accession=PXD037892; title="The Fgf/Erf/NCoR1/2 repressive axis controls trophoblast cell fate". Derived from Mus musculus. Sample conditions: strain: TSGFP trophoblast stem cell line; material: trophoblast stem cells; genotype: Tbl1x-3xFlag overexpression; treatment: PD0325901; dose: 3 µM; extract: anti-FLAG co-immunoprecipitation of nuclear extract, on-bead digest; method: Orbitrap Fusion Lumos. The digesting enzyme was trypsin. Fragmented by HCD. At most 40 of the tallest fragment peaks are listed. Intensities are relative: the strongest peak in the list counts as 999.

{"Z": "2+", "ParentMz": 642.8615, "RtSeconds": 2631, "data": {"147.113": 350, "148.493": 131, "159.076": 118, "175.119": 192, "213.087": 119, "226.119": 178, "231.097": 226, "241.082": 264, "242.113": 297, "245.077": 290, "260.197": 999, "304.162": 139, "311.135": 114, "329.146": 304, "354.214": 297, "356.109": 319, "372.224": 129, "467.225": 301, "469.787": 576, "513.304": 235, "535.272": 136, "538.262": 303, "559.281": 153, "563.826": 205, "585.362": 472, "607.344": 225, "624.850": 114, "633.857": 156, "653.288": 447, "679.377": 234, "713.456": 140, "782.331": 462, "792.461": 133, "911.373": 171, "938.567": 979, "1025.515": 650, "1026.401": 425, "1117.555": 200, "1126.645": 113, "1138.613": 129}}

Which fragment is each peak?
{"y1 +K": 147.113, "y2 +L": 260.197, "y5 +PLD": 585.362, "y6 +K": 713.456, "y8 +PQ": 938.567, "y8^2": 469.787, "y9^2 +S": 513.304, "y10 +T": 1126.645, "y10^2": 563.826, "y11^2 +S": 607.344, "b2 +AS": 159.076, "b11": 1138.613, "b3-18": 242.113, "b4-18": 329.146, "p-18^2": 633.857, "PQ internal": 226.119, "PQK internal": 354.214, "PQKPLD internal": 679.377}

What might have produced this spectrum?
ASTSPQKPLDLK
Certainty: secure
Likely interfering peptide: EEDEEDAYER [z=2] - y1 175.119, y2 304.162, y3 467.225, y4 538.262, y5 653.288, y6 782.331, y7 911.373, y8 1026.401